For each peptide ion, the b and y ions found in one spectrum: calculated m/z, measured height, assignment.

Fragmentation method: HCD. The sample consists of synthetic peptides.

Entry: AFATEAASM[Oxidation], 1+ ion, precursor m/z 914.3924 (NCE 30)
253.085   100 = y2
591.277   43 = b6
290.150   40 = b3
395.159   40 = y4
166.053   38 = y1
219.113   34 = b2
324.122   29 = y3
520.240   27 = b5
391.198   21 = b4
662.314   17 = b7
524.202   16 = y5
625.250   7 = y6

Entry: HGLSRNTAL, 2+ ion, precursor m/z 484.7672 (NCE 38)
831.468   100 = y8
195.088   35 = b2
774.447   21 = y7
661.363   18 = y6
383.701   10 = b7(2+)
419.220   8 = b8(2+)
132.102   5 = y1
308.172   4 = b3
333.178   4 = b6(2+)
276.156   3 = b5(2+)
665.348   3 = b6
203.139   2 = y2
574.331   2 = y5
551.305   1 = b5
766.395   1 = b7
837.433   1 = b8

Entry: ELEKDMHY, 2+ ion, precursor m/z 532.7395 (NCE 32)
182.081   100 = y1
822.345   56 = y6
319.140   54 = y2
693.302   42 = y5
450.181   32 = y3
565.208   30 = y4
442.203   26 = b7(2+)
883.398   23 = b7
243.134   20 = b2
468.218   19 = y7(2+)
615.298   15 = b5
347.155   11 = y5(2+)
746.339   10 = b6

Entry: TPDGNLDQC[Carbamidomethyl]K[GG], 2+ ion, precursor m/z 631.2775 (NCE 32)
261.156   100 = y1
421.186   89 = y2
713.310   49 = b7
532.227   39 = y8(2+)
580.754   32 = y9(2+)
199.108   30 = b2
664.272   27 = y4
598.283   26 = b6
485.199   24 = b5
1063.447   21 = y8
314.135   20 = b3
841.369   20 = b8
549.245   19 = y3
777.356   19 = y5
891.399   14 = y6
948.420   14 = y7
1001.399   11 = b9
371.156   7 = b4
1160.500   5 = y9

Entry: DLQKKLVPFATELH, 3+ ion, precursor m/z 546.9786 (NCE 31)
407.708   100 = y7(2+)
156.077   35 = y1
814.409   35 = y7
570.288   31 = y5
825.519   27 = b7
717.357   21 = y6
269.161   15 = y2
229.118   13 = b2
413.263   13 = b7(2+)
499.251   13 = y4
726.451   10 = b6
613.367   8 = b5
357.177   6 = b3
398.203   4 = y3
363.729   3 = b6(2+)
641.880   3 = y11(2+)
685.888   3 = b12(2+)
457.243   2 = y8(2+)
461.790   2 = b8(2+)
485.272   2 = b4
535.324   2 = b9(2+)
705.909   2 = y12(2+)
570.842   1 = b10(2+)
577.832   1 = y10(2+)

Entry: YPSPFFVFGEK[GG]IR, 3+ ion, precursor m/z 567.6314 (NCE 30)
716.405   100 = y5
863.473   80 = y6
739.345   40 = b6
838.413   30 = b7
432.240   27 = y6(2+)
659.383   21 = y4
530.341   18 = y3
592.277   18 = b5
175.119   12 = y1
677.369   12 = y10(2+)
962.542   11 = y7
288.203   10 = y2
358.706   9 = y5(2+)
261.123   7 = b2
769.412   7 = y12(2+)
720.885   5 = y11(2+)
1109.610   5 = y8
330.195   4 = y4(2+)
348.155   4 = b3
265.674   2 = y3(2+)
445.208   2 = b4
481.775   2 = y7(2+)

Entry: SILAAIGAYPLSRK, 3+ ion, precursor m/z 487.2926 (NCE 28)
630.377   100 = y12(2+)
573.835   53 = y11(2+)
201.123   44 = b2
600.383   44 = y5
538.317   37 = y10(2+)
891.505   35 = y8
502.798   24 = y9(2+)
446.256   17 = y8(2+)
763.446   15 = y6
300.695   10 = y5(2+)
314.207   10 = b3
834.483   7 = y7
382.227   4 = y6(2+)
1004.589   4 = y9
385.245   3 = b4
390.246   3 = y3
1075.626   2 = y10
417.745   1 = y7(2+)
456.282   1 = b5

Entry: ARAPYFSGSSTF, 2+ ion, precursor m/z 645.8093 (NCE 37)
166.086   100 = y1
706.367   96 = b6
559.299   94 = b5
267.134   69 = y2
850.421   61 = b8
937.453   43 = b9
793.399   38 = b7
299.183   28 = b3
228.146   25 = b2
1024.485   23 = b10
397.203   9 = b7(2+)
353.687   7 = b6(2+)
1125.532   7 = b11
425.714   5 = b8(2+)
396.235   3 = b4
469.230   2 = b9(2+)
354.166   1 = y3

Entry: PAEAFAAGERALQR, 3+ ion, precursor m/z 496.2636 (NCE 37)
695.365   100 = y13(2+)
659.847   64 = y12(2+)
595.325   47 = y11(2+)
169.097   27 = b2
175.119   23 = y1
559.807   23 = y10(2+)
486.273   14 = y9(2+)
298.140   11 = b3
487.299   8 = y4
322.204   7 = y5(2+)
450.754   6 = y8(2+)
303.178   3 = y2
369.177   3 = b4
416.262   3 = y3
415.236   2 = y7(2+)
643.400   2 = y5
971.538   2 = y9
516.245   1 = b5
829.464   1 = y7
900.501   1 = y8

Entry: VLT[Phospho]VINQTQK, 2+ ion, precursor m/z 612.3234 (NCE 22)
731.405   100 = y6
618.321   83 = y5
1011.487   67 = y8
213.160   61 = b2
562.789   37 = y9(2+)
606.326   36 = b5
394.174   24 = b3
830.473   24 = y7
376.219   21 = y3
147.113   15 = y1
493.242   13 = b4
275.171   11 = y2
504.278   11 = y4
720.369   8 = b6

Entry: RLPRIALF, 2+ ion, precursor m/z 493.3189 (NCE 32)
166.086   100 = y1
716.445   50 = y6
619.393   26 = y5
410.779   25 = b7(2+)
829.529   23 = y7
279.170   20 = y2
354.237   16 = b6(2+)
262.177   14 = b4(2+)
270.192   4 = b2
318.719   4 = b5(2+)